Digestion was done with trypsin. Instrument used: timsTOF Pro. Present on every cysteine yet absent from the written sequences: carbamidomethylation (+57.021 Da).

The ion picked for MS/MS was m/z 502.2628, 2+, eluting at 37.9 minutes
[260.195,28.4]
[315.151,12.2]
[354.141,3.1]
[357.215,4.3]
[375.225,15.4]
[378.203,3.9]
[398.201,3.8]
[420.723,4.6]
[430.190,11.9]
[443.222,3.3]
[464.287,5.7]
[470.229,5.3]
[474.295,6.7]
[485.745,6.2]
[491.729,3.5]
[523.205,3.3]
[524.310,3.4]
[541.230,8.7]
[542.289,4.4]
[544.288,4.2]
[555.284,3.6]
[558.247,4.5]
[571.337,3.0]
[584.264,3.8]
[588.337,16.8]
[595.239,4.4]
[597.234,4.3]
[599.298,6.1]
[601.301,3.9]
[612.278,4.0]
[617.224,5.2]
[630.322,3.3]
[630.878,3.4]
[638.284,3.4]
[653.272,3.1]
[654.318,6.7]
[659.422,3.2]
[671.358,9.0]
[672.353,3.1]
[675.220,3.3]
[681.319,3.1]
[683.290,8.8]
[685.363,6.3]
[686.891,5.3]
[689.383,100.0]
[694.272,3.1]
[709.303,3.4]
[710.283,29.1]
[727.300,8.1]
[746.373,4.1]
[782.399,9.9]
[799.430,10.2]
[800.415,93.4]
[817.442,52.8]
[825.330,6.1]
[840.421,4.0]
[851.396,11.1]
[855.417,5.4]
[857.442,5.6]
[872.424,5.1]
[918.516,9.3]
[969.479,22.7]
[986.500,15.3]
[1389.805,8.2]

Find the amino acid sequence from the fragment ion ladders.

The precursor, m/z 502.2628 with charge state 2+, has neutral mass 1002.511 Da.

y ions in order from the C-terminus, measured from water plus a proton (19.018):
y2 260.195: +241.177 = tentatively K + L/I, order unknown
y3 375.225: +115.030 = D
y4 474.295: +99.070 = V
y5 588.337: +114.042 = N
y6 689.383: +101.046 = T
y7 817.442: +128.059 = Q
Difference between MH+ and the last y ion: 186.08 = W

So far the sequence reads WQTNVD<241.177>, with masses in place of the unread parts.

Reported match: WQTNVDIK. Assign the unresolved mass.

The gap of 241.177 is IK, calculated 241.179.
Calculated mass 1002.513 Da; observed 1002.511 Da.

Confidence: very high
Fragment assignments: y2+ = 260.195 | y3+ = 375.225 | y4+ = 474.295 | y5+ = 588.337 | y6+ = 689.383 | y7+ = 817.442 | b2+ = 315.151 | y3-H2O+ = 357.215 | y6-NH3+ = 672.353 | y7-H2O+ = 799.430 | y7-NH3+ = 800.415 | b5-NH3+ = 612.278 | b6-NH3+ = 727.300